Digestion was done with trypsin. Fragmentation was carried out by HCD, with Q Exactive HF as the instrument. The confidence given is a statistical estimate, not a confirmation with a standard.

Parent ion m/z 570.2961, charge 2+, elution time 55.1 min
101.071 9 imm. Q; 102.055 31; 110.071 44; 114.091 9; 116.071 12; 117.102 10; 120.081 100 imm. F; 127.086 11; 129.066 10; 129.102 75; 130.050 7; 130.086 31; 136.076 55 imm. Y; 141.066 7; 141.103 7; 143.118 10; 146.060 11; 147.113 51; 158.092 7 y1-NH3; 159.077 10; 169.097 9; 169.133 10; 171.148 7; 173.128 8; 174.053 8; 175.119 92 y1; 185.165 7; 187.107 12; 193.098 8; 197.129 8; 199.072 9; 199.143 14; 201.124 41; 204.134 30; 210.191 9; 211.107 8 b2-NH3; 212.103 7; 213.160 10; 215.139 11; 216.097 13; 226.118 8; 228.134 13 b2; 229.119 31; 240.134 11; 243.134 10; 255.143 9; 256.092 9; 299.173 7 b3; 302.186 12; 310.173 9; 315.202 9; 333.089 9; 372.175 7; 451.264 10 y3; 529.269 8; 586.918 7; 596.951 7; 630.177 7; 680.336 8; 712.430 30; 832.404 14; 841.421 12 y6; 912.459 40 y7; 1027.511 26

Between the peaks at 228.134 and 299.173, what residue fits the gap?
The two peaks differ by 71.039; this matches alanine (A), residue mass 71.037.

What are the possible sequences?
1. VQAFQDYLR 85%

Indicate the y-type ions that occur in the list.
y1, y3, y6 and y7.